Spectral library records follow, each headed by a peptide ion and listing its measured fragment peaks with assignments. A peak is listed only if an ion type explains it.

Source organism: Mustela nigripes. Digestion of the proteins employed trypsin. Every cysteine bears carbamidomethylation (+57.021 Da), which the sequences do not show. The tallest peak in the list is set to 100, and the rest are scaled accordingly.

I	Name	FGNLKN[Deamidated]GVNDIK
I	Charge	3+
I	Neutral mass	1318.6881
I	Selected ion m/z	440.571
177.103/22 = a2+
205.098/38 = b2+
242.186/33 = y2-H2O+
260.198/88 = y2+
319.140/38 = b3+
375.230/13 = y3+
444.742/26 = y8++
471.258/16 = y4-H2O+
472.243/13 = y4-NH3+
489.268/27 = y4+
586.819/14 = y11++
645.354/54 = y6+
742.370/17 = y7-H2O+
743.352/22 = y7-NH3+
760.384/100 = y7+
888.488/23 = y8+
Match confidence: near certain